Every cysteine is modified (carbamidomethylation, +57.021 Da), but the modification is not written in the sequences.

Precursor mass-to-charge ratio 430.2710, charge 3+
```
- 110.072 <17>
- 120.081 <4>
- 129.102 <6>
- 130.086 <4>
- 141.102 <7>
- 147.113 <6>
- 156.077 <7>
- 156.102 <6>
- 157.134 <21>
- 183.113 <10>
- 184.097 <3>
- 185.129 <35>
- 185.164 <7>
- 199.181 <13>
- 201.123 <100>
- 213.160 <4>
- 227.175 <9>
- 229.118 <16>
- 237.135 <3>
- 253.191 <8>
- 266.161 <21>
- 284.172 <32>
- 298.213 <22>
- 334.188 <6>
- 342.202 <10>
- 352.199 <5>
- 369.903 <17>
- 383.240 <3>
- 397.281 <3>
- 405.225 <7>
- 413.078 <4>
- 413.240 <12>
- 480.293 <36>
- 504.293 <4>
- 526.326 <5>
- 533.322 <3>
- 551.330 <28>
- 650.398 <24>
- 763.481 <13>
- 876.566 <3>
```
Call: DLLALLVAPVHK (almost certain)
PTMs: none
Formula: C61H105N15O15
Theoretical neutral mass: 1287.7915 Da
Matched intensity: 86%
Measured neutral mass: 1287.791 Da
Annotation: 110.072 imm H, 129.102 y1-H2O+, 130.086 y1-NH3+, 147.113 y1+, 157.134 internal-LA-CO, 185.129 internal-LA, 185.164 internal-LV-CO, 199.181 internal-LL-CO, 201.123 a2+, 213.160 internal-LV, 227.175 internal-LL, 229.118 b2+, 237.135 internal-VH, 266.161 y2-H2O+, 284.172 y2+, 298.213 internal-LLA, 334.188 internal-PVH, 342.202 b3+, 383.240 y3+, 397.281 internal-ALLV, 405.225 internal-APVH, 413.240 b4+, 480.293 y4+, 526.326 b5+, 551.330 y5+, 650.398 y6+, 763.481 y7+, 876.566 y8+

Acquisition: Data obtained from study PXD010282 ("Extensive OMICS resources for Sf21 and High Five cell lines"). Species listed for the study: Spodoptera frugiperda and Trichoplusia ni. Conditions of this sample: strain: Sf21; material: cells; extract: tryptic peptides, high pH reversed-phase prefractionated; method: MaxQuant Andromeda peak list, HCD FTMS. The peptides result from digestion with trypsin. Fragment m/z values are singly charged equivalents where a charge could be assigned, and as recorded otherwise.